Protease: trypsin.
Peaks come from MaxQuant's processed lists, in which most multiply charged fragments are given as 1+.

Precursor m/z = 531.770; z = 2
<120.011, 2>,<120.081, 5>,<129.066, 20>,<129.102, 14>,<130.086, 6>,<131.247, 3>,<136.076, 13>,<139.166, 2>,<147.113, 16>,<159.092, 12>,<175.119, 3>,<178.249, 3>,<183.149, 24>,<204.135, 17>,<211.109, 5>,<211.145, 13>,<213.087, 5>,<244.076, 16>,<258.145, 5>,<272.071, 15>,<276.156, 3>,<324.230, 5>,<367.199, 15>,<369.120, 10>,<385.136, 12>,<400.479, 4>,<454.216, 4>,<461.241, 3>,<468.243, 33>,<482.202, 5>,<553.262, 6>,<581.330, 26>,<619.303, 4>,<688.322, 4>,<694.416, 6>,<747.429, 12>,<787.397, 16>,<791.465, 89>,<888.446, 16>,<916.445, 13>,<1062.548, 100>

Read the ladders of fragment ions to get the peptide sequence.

At charge 2+, a precursor m/z of 531.770 gives a neutral mass of 1061.525 Da.

In the y series, reading runs from the C-terminus and begins at water plus a proton (19.018):
y1 147.113: +128.095 = K
y2 204.135: +57.022 = G
y3 367.199: +163.064 = Y
y4 468.243: +101.044 = T
y5 581.330: +113.087 = L/I
y6 694.416: +113.086 = L/I
y7 791.465: +97.049 = P
Final y -> MH+: 271.07 = a gap, not read here

Series: b; read from: N-terminus; start: a proton (1.007):
b(n) 272.071: +271.064 = a gap, not read here
b(n) 369.120: +97.049 = P
b(n) 482.202: +113.082 = L/I

From these steps alone: [gap 271.064]PLLTYGK. L stands for leucine or isoleucine, which have the same mass.

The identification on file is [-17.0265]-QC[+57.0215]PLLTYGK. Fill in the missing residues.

271.064 Da is [-17.0265]-QC[+57.0215], whose residues add up to 271.063.
Its calculated mass is 1061.522 Da, and the precursor gives 1061.525.

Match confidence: 99%
Annotated peaks: 791.465 (y7) | 468.243 (y4) | 581.330 (y5) | 183.149 (int. PL-CO) | 204.135 (y2) | 147.113 (y1) | 244.076 (a2) | 272.071 (b2) | 367.199 (y3) | 129.102 (y1-H2O) | 211.145 (int. PL) | 136.076 (Imm-Y) | 369.120 (b3) | 130.086 (y1-NH3) | 694.416 (y6) | 482.202 (b4) | 324.230 (int. PLL)